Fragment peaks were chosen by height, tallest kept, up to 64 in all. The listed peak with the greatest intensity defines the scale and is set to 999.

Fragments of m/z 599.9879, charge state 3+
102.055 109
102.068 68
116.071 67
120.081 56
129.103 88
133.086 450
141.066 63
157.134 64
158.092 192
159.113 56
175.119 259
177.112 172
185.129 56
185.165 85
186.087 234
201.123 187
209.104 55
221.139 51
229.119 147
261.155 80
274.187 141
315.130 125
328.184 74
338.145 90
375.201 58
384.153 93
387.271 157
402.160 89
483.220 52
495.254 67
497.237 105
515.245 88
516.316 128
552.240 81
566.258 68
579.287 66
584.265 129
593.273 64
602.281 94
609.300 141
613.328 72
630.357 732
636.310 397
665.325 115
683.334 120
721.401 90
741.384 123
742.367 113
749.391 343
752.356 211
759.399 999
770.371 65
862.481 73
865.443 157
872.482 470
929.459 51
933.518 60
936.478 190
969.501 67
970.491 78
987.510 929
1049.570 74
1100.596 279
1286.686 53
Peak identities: 261.155 is y2, 495.254 is y4, 609.300 is y5, 752.356 is y6, 865.443 is y7, 936.478 is y8, 1049.570 is y9, 209.104 is b2, 338.145 is b3, 579.287 is b5, 636.310 is b6, 749.391 is b7, 375.201 is b7++, 862.481 is b8, 933.518 is b9, 129.103 is y1-H2O, 1286.686 is b12-NH3, 721.401 is a7, 328.184 is int(ALE[Methyl]), 102.055 is immonium E, 120.081 is immonium F
Best match: AHEIQGIIALE[Methyl]NSFNK - 90%
Modifications: methylation on E11 | Calculated mass: 1796.9421 Da | Error: -0.1 ppm | Matched intensity: 25% | Bond coverage: 11 of 15 | Protein: Probable 2-methylcitrate dehydratase (PDH1, Q12428) | Taxon: Saccharomyces cerevisiae | Precursor neutral mass: 1796.942 Da

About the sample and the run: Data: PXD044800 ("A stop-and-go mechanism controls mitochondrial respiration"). The sample originates from Saccharomyces cerevisiae. Recorded for this sample: material: mitochondria. Proteolytic enzyme: trypsin. The experiment used Orbitrap Exploris 480 as its mass spectrometer.